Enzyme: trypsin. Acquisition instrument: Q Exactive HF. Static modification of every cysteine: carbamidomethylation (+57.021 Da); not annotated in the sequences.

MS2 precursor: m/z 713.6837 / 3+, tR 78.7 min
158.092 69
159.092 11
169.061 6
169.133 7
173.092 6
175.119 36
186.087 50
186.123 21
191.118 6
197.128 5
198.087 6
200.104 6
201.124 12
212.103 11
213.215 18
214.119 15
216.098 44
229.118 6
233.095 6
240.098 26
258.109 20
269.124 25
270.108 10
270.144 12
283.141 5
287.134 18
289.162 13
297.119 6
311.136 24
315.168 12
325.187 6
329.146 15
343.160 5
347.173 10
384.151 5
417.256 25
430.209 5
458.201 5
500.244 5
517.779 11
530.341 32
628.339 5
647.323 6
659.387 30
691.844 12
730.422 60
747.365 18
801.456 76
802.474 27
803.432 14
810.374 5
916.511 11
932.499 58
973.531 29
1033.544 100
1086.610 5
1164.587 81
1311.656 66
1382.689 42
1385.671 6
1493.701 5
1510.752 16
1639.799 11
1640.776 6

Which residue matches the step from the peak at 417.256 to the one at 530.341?
The step is 113.085; leucine or isoleucine (L/I) has residue mass 113.084 and matches it.

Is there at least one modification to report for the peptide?
Nope.

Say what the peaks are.
- 158.092: a2
- 169.061: b2-17
- 173.092: AT internal
- 175.119: y1
- 186.087: b2
- 186.123: NV-28 internal
- 198.087: TN-18 internal
- 200.104: QA internal
- 201.124: VE-28 internal
- 214.119: NV internal
- 216.098: TN internal
- 229.118: VE internal
- 233.095: MT internal
- 240.098: EQ-18 internal
- 258.109: EQ internal
- 269.124: b3-18
- 270.108: b3-17
- 287.134: b3
- 289.162: y2
- 311.136: EQA-18 internal
- 315.168: TNV internal
- 329.146: EQA internal
- 343.160: NVE internal
- 347.173: QAF internal
- 384.151: b4-17
- 417.256: y3
- 500.244: b5
- 530.341: y4
- 647.323: y11-18(2+)
- 659.387: y5
- 691.844: y12(2+)
- 730.422: y6
- 747.365: y13-17(2+)
- 801.456: y7
- 810.374: b8-18
- 932.499: y8
- 1033.544: y9
- 1164.587: y10
- 1311.656: y11
- 1382.689: y12
- 1510.752: y13
- 1639.799: y14

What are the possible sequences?
NATNVEQAFMTMAAEIKNR - confident, 99%

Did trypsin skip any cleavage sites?
1 (after K17).

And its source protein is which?
Uncharacterized protein (DPMN_097179, A0A9D4LA33), residues 149 to 167.